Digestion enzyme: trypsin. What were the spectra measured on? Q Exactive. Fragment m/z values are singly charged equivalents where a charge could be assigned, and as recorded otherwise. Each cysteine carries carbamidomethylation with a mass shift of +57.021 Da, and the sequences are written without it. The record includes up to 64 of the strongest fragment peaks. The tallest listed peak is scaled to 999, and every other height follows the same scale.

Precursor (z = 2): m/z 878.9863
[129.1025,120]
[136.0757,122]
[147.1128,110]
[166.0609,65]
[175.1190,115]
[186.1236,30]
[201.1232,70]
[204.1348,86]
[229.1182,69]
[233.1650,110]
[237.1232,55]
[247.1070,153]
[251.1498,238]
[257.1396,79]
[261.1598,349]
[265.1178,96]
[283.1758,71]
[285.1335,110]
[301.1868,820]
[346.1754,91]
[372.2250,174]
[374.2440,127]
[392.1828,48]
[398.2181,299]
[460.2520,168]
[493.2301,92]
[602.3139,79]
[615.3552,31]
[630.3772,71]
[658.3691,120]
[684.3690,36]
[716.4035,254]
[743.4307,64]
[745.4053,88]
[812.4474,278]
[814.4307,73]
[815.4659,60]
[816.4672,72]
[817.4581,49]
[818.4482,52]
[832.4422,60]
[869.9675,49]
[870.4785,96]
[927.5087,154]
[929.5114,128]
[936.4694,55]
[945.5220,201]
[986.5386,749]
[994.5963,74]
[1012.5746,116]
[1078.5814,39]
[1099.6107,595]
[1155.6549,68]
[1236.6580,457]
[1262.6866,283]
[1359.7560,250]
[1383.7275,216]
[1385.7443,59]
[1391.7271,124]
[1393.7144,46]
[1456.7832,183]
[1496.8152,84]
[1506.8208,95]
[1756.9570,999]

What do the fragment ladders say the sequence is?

The precursor has m/z 878.9863 and charge 2+, which gives a neutral mass of 1755.958 Da.

y ladder from the C-terminus, baseline water + proton = 19.018:
y1 147.1128: +128.0950 = K
y2 204.1348: +57.0220 = G
y3 301.1868: +97.0520 = P
y4 372.2250: +71.0382 = A
y6 602.3139: +230.0889 = tentatively E + T, or M + V, order unknown
y8 812.4474: +210.1335 = tentatively L/I + P, order unknown
y10 1012.5746: +200.1272 = tentatively L/I + S, or T + V, order unknown
y11 1099.6107: +87.0361 = S
y12 1236.6580: +137.0473 = H
y13 1383.7275: +147.0695 = F
y14 1496.8152: +113.0877 = L/I
Last y ion to whole peptide (MH+): 260.15 = tentatively F + L/I, order unknown

b series read N-terminus first; origin at a proton (1.007):
b2 261.1598: +260.1525 = tentatively F + L/I, order unknown
b3 374.2440: +113.0842 = L/I
b5 658.3691: +284.1251 = tentatively F + H, order unknown
b6 745.4053: +87.0362 = S
b7 832.4422: +87.0369 = S
b8 945.5220: +113.0798 = L/I
b10 1155.6549: +210.1329 = tentatively L/I + P, order unknown
b12 1385.7443: +230.0894 = tentatively E + T, or M + V, order unknown
b13 1456.7832: +71.0389 = A
Gap between the last b ion and the whole peptide (MH+, less water): 282.17 = residues left unassigned

From these steps alone: [gap 260.1525]LFHSSL[gap 210.1329][gap 230.0894]APGK. Any L could be I.

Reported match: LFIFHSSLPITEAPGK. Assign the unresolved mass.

Gap 260.1525 -> LF (260.152)
Gap 210.1329 -> PI (210.137)
Gap 230.0894 -> TE (230.090)
The whole peptide comes to 1755.956 Da, against 1755.958 measured.

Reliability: 99%
Matched peaks: 147.1128 (y1+) | 204.1348 (y2+) | 301.1868 (y3+) | 372.2250 (y4+) | 602.3139 (y6+) | 812.4474 (y8+) | 1012.5746 (y10+) | 1099.6107 (y11+) | 1236.6580 (y12+) | 1383.7275 (y13+) | 1496.8152 (y14+) | 261.1598 (b2+) | 374.2440 (b3+) | 658.3691 (b5+) | 745.4053 (b6+) | 832.4422 (b7+) | 945.5220 (b8+) | 1155.6549 (b10+) | 1385.7443 (b12+) | 1456.7832 (b13+) | 129.1025 (y1-H2O+) | 186.1236 (y2-H2O+) | 283.1758 (y3-H2O+) | 398.2181 (y8-NH3++) | 814.4307 (b7-H2O+) | 927.5087 (b8-H2O+) | 684.3690 (b12-H2O++) | 233.1650 (a2+) | 630.3772 (a5+) | 870.4785 (precursor-NH3++) | 1756.9570 (precursor+) | 201.1232 (int(SL)) | 257.1396 (int(FH-CO)) | 285.1335 (int(FH))